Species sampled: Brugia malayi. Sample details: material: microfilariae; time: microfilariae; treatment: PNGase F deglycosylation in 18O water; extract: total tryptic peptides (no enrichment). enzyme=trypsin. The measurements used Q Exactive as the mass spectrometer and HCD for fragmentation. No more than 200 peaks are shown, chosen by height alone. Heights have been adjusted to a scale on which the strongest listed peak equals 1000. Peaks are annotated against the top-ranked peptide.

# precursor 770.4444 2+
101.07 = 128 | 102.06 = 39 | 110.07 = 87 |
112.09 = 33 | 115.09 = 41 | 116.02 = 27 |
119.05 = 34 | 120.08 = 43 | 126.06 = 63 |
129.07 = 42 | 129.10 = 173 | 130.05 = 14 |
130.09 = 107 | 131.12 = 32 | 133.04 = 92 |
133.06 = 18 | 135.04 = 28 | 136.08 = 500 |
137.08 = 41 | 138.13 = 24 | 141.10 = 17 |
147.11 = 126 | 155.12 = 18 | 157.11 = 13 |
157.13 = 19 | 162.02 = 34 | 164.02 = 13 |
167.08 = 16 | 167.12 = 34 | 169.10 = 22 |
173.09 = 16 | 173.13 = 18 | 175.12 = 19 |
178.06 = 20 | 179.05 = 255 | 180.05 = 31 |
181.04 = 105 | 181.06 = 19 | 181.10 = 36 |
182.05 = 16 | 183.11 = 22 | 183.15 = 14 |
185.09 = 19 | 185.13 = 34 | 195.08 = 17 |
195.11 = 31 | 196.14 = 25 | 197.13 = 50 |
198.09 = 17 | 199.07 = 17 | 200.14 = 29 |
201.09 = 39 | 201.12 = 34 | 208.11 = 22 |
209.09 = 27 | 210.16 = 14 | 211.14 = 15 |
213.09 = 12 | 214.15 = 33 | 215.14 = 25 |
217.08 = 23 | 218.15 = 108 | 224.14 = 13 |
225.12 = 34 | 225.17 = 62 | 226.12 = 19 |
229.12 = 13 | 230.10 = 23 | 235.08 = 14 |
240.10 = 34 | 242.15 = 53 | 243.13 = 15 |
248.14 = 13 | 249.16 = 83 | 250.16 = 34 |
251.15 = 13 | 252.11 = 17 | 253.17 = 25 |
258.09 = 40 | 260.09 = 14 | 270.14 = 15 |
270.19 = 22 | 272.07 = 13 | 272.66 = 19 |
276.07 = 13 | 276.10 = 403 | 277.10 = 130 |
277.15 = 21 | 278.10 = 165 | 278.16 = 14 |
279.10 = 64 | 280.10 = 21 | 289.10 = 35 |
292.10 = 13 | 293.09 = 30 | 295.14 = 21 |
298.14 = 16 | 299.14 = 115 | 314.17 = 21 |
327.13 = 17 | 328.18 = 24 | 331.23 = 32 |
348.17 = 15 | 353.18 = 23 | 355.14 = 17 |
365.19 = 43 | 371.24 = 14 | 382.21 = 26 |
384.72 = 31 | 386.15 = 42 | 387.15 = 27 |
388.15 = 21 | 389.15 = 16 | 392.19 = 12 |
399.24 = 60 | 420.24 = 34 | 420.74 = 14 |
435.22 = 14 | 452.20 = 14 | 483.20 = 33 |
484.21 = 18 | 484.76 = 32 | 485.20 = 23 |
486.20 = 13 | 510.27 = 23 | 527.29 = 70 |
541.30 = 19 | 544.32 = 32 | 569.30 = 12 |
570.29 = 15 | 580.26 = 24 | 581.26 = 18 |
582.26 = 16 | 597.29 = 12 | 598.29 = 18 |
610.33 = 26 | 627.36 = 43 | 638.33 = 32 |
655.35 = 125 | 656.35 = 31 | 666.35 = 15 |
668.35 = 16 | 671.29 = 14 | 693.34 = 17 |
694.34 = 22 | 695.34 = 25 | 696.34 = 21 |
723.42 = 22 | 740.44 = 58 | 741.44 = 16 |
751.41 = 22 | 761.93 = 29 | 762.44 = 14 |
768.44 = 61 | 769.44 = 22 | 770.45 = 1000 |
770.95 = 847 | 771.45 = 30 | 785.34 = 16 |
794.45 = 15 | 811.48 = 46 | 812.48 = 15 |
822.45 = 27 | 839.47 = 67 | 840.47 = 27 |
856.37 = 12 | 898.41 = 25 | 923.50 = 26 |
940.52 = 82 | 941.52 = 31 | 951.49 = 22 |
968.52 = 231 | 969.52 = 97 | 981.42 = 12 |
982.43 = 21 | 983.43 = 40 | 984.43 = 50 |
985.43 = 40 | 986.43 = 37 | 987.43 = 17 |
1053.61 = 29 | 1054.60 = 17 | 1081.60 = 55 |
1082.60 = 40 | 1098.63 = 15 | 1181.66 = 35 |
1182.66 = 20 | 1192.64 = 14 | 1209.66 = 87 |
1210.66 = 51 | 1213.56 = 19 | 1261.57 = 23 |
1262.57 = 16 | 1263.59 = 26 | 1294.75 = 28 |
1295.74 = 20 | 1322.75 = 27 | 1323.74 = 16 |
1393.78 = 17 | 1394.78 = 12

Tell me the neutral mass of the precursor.
Computed: 1538.874 Da. Method: (m/z − 1.00728) × 2.

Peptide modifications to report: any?
No, none to report.

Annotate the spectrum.
147.11 y1 +K, 218.15 y2 +A, 331.23 y3 +I, 270.19 b2 +RL, 399.24 b3 +E, 527.29 b4 +Q, 655.35 b5 +Q, 768.44 b6 +L, 384.72 b6^2+, 839.47 b7 +A, 420.24 b7^2+, 968.52 b8 +E, 484.76 b8^2+, 1081.60 b9 +L, 541.30 b9^2+, 1209.66 b10 +Q, 1322.75 b11 +I, 1393.78 b12 +A, 129.10 y1-H2O, 130.09 y1-NH3, 200.14 y2-H2O, 201.12 y2-NH3, 253.17 b2-NH3, 382.21 b3-NH3, 510.27 b4-NH3, 638.33 b5-NH3, 751.41 b6-NH3, 822.45 b7-NH3, 951.49 b8-NH3, 1192.64 b10-NH3, 371.24 a3, 627.36 a5, 740.44 a6, 811.48 a7, 940.52 a8, 1053.61 a9, 1181.66 a10, 1294.75 a11, 761.93 prec-NH3^2+, 770.45 prec^2+, 314.17 int(LAE), 101.07 immonium Q, 102.06 immonium E, 112.09 immonium R-NH3, 420.74 b7^2+ iso1, 656.35 b5 iso1, 741.44 a6 iso1, 762.44 prec-NH3^2+ iso1, 769.44 b6 iso1, 770.95 prec^2+ iso1, 771.45 prec^2+ iso2, 812.48 a7 iso1, 840.47 b7 iso1, 941.52 a8 iso1, 969.52 b8 iso1, 1054.60 a9 iso1, 1082.60 b9 iso1, 1182.66 a10 iso1, 1210.66 b10 iso1, 1323.74 b11 iso1, 1394.78 b12 iso1

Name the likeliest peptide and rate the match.
RLEQQLAELQIAK, firm

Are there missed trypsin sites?
1, namely after R1.

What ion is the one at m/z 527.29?
m/z 527.29 is due to b4, that is, the first 4 residues (RLEQ), charge 1+.